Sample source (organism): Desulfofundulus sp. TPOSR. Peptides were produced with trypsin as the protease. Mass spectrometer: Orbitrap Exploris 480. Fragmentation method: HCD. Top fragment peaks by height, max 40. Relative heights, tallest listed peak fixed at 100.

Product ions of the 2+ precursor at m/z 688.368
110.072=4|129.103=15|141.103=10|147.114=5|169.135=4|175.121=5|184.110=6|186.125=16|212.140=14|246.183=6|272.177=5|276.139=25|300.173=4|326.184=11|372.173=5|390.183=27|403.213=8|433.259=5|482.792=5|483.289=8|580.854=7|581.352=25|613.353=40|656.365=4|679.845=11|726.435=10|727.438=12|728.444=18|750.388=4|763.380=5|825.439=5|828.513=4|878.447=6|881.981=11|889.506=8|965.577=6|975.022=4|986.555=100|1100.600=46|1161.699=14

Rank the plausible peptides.
#1 M[+15.9949]KNPYLPLPMR [high]

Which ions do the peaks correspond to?
986.555	y8
1100.600	y9
613.353	y5
390.183	b3
276.139	b2
212.140	b2-CH4SO
679.845	p-NH3^2
326.184	b3-CH4SO
726.435	y6
889.506	y7
403.213	y3
175.121	y1
372.173	b3-H2O
763.380	b6
656.365	p-CH4SO^2

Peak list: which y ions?
y1, y3, y5, y6, y7, y8 and y9.